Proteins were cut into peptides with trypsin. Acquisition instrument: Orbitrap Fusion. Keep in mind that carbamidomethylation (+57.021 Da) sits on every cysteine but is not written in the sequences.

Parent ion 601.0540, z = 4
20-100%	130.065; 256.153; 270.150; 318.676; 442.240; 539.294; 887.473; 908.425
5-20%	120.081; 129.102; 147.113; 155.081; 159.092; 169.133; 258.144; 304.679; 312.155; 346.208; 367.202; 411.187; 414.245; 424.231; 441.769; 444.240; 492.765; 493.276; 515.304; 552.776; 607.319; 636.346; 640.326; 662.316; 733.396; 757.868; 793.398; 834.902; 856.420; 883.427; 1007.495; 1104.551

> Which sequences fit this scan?
ERGVPPPPGPPSEPVDWNFAQK
Chance of being right: 99%

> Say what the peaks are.
m/z 120.081: F immonium
m/z 129.102: y1-18
m/z 147.113: y1
m/z 155.081: internal PG
m/z 159.092: W immonium
m/z 258.144: y2-17
m/z 270.150: b5^2
m/z 312.155: internal PVD
m/z 318.676: b6^2
m/z 346.208: y3
m/z 367.202: b7^2
m/z 411.187: internal PPSE
m/z 414.245: a4
m/z 424.231: b4-18
m/z 442.240: b4
m/z 444.240: b9^2
m/z 492.765: b10^2
m/z 493.276: y4
m/z 539.294: b5
m/z 552.776: y9^2
m/z 607.319: y5
m/z 636.346: b6
m/z 640.326: b13-18^2
m/z 733.396: b7
m/z 757.868: y13^2
m/z 793.398: y6
m/z 834.902: y15^2
m/z 883.427: y16^2
m/z 887.473: b9
m/z 908.425: y7
m/z 1007.495: y8
m/z 1104.551: y9

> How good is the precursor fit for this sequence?
+0.3 ppm, based on a calculated m/z of 601.0538.